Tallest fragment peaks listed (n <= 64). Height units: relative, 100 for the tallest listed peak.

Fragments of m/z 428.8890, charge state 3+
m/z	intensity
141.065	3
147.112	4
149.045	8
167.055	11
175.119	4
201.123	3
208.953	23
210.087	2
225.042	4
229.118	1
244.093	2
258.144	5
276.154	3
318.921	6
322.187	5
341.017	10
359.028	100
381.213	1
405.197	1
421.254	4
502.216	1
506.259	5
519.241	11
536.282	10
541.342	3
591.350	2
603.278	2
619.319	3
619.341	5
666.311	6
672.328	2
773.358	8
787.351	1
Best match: KFTELFNEEK
Confidence in the match: 99%
Monoisotopic mass: 1283.6398 Da; Mass error: +4.2 ppm; Share of listed intensity explained: 17%; Bonds covered: 6 of 9; From protein: rRNA biogenesis protein RRP5 (let-716, Q18038); Position in protein: 107-116
Explained peaks:
141.065	3	?
147.112	4	y1
149.045	8	?
167.055	11	?
175.119	4	?
201.123	3	?
208.953	23	?
210.087	2	?
225.042	4	?
229.118	1	?
244.093	2	?
258.144	5	y2-H2O
276.154	3	y2
318.921	6	?
322.187	5	?
341.017	10	?
359.028	100	?
381.213	1	?
405.197	1	y3
421.254	4	?
502.216	1	y4-NH3
506.259	5	b4
519.241	11	y4
536.282	10	?
541.342	3	?
591.350	2	a5
603.278	2	?
619.319	3	?
619.341	5	b5
666.311	6	y5
672.328	2	?
773.358	8	?
787.351	1	?

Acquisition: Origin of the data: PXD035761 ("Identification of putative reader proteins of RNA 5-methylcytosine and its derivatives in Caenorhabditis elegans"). Species sampled: Caenorhabditis elegans. The sample: material: whole worm lysate, RNA bait pulldown; time: gravid adult; medium: NGM plates with E. coli HB101. Peptides were generated by digestion with trypsin. For these measurements the instrument was Q Exactive. Multiply charged fragments may be listed at their singly charged m/z, since the data were charge-deconvoluted.